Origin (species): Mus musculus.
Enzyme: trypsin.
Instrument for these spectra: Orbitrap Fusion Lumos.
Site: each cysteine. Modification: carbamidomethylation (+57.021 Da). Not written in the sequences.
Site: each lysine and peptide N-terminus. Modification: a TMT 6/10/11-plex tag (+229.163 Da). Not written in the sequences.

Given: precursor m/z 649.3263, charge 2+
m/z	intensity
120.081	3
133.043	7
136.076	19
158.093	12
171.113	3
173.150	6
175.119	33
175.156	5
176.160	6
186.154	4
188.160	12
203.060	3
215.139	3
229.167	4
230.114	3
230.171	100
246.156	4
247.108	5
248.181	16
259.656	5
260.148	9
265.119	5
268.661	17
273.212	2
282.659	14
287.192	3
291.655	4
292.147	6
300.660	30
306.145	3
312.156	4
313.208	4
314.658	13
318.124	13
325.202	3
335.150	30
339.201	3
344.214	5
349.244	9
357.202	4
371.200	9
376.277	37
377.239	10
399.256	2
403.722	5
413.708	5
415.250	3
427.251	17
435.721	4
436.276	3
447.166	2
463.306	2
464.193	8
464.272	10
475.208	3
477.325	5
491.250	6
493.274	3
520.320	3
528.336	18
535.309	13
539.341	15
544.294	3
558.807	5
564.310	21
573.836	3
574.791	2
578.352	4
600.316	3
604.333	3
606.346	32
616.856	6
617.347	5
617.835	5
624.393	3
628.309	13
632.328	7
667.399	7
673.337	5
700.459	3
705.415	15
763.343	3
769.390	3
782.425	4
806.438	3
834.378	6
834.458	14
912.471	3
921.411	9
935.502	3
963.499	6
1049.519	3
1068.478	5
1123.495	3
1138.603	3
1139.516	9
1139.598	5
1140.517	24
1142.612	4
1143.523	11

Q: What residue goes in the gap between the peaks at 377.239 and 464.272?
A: gap=87.033; residue=serine (S); residue mass=87.032

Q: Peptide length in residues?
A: Peptide length = 9 residues.

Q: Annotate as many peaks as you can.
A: 175.119: y1 +R, 335.150: y2 +C, 464.193: y3 +E, 763.343: y6 +AVE, 834.378: y7 +A, 921.411: y8 +S, 377.239: b1 +F, 464.272: b2 +S, 535.309: b3 +A, 606.346: b4 +A, 705.415: b5 +V, 834.458: b6 +E, 963.499: b7 +E, 158.093: y1-NH3, 318.124: y2-NH3, 447.166: y3-NH3, 349.244: a1, 436.276: a2, 578.352: a4, 935.502: a7, 230.114: internal SAA, 120.081: immonium F, 133.043: immonium C(cam), 230.171: whole tag

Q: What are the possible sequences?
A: FSAAVEECR (confidence 99%)

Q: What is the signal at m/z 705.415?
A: m/z 705.415, ion b5, the first 5 residues (FSAAV), charge 1+.